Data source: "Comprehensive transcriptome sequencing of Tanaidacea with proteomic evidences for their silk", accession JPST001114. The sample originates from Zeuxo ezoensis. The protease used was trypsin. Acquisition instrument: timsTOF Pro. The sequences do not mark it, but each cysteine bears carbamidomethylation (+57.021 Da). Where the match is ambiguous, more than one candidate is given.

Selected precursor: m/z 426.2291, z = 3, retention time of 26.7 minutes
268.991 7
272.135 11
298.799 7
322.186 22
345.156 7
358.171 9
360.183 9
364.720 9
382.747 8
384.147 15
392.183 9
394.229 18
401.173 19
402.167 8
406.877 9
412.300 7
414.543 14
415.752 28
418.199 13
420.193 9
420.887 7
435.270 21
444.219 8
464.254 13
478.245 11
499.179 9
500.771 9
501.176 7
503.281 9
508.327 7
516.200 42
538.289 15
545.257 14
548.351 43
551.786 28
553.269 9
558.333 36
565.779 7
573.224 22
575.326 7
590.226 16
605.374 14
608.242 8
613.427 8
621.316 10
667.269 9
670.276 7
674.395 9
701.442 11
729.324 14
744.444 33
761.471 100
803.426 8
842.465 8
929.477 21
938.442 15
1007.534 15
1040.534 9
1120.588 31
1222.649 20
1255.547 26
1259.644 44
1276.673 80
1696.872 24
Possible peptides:
  RDEN[Deamidated]GRLIFR	secure, 99%
Mass error: -2.3 ppm
Protein match: Putative keratin-associated protein (A0A8K1W198)
Residues: 490-499
Precursor neutral mass: 1275.665 Da
Order not shown by the fragments: none
Ion assignments:
761.471 → y6
1276.673 → parent
548.351 → y4
516.200 → b4
744.444 → y6-NH3
1120.588 → y9
551.786 → b9(2+)
322.186 → y2
573.224 → b5
435.270 → y3
401.173 → b3
384.147 → b3-NH3
729.324 → b6
478.245 → b8(2+)
272.135 → b2
503.281 → y8(2+)
499.179 → b4-NH3